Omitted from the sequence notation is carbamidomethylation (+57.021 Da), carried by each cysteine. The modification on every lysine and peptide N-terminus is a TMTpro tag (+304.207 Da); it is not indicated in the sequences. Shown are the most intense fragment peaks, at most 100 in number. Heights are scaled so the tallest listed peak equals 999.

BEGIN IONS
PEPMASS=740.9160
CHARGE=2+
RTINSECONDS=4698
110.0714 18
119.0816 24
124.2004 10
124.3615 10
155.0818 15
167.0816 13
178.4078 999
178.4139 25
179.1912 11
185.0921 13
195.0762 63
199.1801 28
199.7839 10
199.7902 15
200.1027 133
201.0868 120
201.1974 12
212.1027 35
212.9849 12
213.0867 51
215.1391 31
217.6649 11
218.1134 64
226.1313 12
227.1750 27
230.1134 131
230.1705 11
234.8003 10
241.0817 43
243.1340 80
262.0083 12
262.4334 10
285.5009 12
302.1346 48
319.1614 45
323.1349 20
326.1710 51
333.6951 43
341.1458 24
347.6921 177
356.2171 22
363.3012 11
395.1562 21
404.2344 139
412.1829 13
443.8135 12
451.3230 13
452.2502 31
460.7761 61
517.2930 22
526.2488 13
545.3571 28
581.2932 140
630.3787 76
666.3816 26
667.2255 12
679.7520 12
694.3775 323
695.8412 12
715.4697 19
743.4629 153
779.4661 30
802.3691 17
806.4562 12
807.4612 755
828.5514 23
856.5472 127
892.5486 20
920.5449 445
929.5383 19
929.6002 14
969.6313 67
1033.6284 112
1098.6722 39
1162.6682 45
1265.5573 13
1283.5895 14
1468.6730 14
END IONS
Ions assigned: {"y2+ +QA": 218.11, "y3+ +T": 319.16, "b1+ +M[+15.9949]": 452.25, "b2+ +E": 581.29, "b3+ +L": 694.38, "b4+ +L": 807.46, "b5+ +I": 920.54, "b6+ +L": 1033.63, "b7+ +E": 1162.67, "y2-H2O+": 200.10, "y2-NH3+": 201.09, "y3-NH3+": 302.13, "b2-CH4SO+": 517.29, "b3-CH4SO+": 630.38, "b4-CH4SO+": 743.46, "b5-CH4SO+": 856.55, "b6-CH4SO+": 969.63, "b7-CH4SO+": 1098.67, "a3+": 666.38, "a4+": 779.47, "a5+": 892.55, "internal ELL": 356.22}
Match: M[+15.9949]ELLILETQA, probability 0.99
Mass error: -0.3 ppm
Bonds covered: 8 of 9
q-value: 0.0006
From protein: Oxygen-dependent coproporphyrinogen-III oxidase, mitochondrial (CPOX, P36551)
Position in protein: 152-161
Measured neutral mass: 1479.817 Da

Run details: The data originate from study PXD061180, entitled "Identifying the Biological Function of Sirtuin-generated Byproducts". Derived from Homo sapiens. Sample conditions: strain: HCT116; material: cell lysate; extract: soluble fraction after 48-58 °C heat gradient; multiplexed treatments: water control, O-acetyl-ADP-ribose, ADP-ribose, nicotinamide, NAD, AMP (1 mM each). Proteins were subjected to digestion with trypsin. Instrument = Orbitrap Fusion Lumos; fragmentation = HCD.